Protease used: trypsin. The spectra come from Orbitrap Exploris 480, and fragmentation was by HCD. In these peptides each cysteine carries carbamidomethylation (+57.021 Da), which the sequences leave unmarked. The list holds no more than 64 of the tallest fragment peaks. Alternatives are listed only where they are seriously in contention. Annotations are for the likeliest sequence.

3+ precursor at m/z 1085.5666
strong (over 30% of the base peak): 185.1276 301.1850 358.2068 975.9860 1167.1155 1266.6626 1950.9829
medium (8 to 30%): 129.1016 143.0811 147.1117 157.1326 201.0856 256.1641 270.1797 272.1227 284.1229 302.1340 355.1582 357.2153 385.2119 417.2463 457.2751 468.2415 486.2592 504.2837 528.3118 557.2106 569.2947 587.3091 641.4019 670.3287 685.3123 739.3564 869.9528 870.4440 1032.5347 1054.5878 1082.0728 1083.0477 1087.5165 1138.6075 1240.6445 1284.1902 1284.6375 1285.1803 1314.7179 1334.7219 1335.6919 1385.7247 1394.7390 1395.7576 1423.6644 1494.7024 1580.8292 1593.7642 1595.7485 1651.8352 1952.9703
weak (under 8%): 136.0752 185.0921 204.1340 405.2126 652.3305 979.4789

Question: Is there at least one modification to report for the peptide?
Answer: No, nothing to report.

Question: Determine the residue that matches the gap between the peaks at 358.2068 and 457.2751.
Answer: Gap 99.0683: valine (V), residue mass 99.0684.

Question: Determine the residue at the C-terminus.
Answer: K = lysine.

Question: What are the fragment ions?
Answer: 147.1117: y1 +K, 204.1340: y2 +G, 301.1850: y3 +P, 358.2068: y4 +G, 457.2751: y5 +V, 528.3118: y6 +A, 641.4019: y7 +I, 1054.5878: y11, 1266.6626: y13 +PD, 1394.7390: y14 +K, 1580.8292: y16 +GE, 1651.8352: y17 +A, 869.9528: y18++ +S, 1950.9829: y20 +PD, 975.9860: y20++, 1032.5347: y21++ +I, 1082.0728: y22++ +V, 1138.6075: y23++ +I, 1167.1155: y24++ +G, 1240.6445: y25++ +F, 1284.1902: y26++ +S, 185.1276: b2 +LA, 256.1641: b3 +A, 385.2119: b4 +E, 486.2592: b5 +T, 587.3091: b6 +T, 979.4789: b10, 129.1016: y1-H2O, 468.2415: b5-H2O, 569.2947: b6-H2O, 670.3287: b7-H2O, 157.1326: a2, 357.2153: a4, 143.0811: int AA, 201.0856: int AE, 270.1797: int GIV, 272.1227: int AAE, 284.1229: int AET-H2O, 302.1340: int AET, 405.2126: int SFGI, 417.2463: int FGIV

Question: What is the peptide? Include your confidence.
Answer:
  LAAETTTSFGIVIPDSAGEKPDQGEVIAVGPGK	99%